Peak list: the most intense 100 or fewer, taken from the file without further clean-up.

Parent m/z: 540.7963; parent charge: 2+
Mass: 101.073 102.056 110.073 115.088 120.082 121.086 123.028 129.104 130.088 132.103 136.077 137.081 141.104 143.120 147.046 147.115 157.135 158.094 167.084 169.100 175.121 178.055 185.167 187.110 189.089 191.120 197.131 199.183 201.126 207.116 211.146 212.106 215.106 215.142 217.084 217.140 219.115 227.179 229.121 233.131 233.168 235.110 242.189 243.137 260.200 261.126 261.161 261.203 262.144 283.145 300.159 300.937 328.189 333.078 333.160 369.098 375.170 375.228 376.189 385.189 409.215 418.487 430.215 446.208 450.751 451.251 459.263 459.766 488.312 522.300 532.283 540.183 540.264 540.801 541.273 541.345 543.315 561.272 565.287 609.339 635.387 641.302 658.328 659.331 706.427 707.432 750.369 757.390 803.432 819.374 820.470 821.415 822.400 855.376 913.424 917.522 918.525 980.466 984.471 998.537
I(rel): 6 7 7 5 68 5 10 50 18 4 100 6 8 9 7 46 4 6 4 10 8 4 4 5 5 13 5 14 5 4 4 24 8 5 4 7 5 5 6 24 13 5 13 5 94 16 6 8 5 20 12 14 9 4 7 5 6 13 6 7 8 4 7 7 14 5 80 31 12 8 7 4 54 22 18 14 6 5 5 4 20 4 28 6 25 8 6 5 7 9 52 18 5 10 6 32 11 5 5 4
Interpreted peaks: 147.115 is y1 +K, 260.200 is y2 +L, 375.228 is y3 +D, 488.312 is y4 +L, 635.387 is y5 +F, 706.427 is y6 +A, 820.470 is y7 +N, 917.522 is y8 +P, 459.263 is y8²⁺, 261.126 is b2 +YP, 375.170 is b3 +N, 446.208 is b4 +A, 129.104 is y1-H2O, 130.088 is y1-NH3, 242.189 is y2-H2O, 803.432 is y7-NH3, 450.751 is y8-NH3²⁺, 233.131 is a2, 532.283 is precursor-NH3²⁺, 191.120 is internal-AF-CO, 201.126 is internal-LD-CO, 212.106 is internal-PN, 219.115 is internal-AF, 229.121 is internal-LD, 233.168 is internal-FL-CO, 261.161 is internal-FL, 283.145 is internal-PNA, 333.160 is internal-NAF, 376.189 is internal-FLD, 430.215 is internal-PNAF, 658.328 is internal-PNAFLD, 120.082 is imm F, 136.077 is imm Y, 121.086 is imm F M+1, 137.081 is imm Y M+1, 261.203 is y2 M+1, 451.251 is y8-NH3²⁺ M+1, 459.766 is y8²⁺ M+1, 659.331 is internal-PNAFLD M+1, 707.432 is y6 M+1, 918.525 is y8 M+1
What it could be:
  YPNAFLDLK 0.99
Mods: none
Monoisotopic mass: 1079.5651 Da
Mass error: +11.9 ppm
Bonds covered: 8 of 8
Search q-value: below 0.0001
Observed mass: 1079.578 Da
Residues whose order the peaks leave open: none

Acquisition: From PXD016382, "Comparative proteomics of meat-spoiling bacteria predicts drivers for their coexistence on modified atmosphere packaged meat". Recorded for this sample: material: bacterial cells; medium: meat simulation medium; time: exponential growth phase. Protease for the digest: trypsin. Data were collected with HCD fragmentation on Q Exactive HF-X.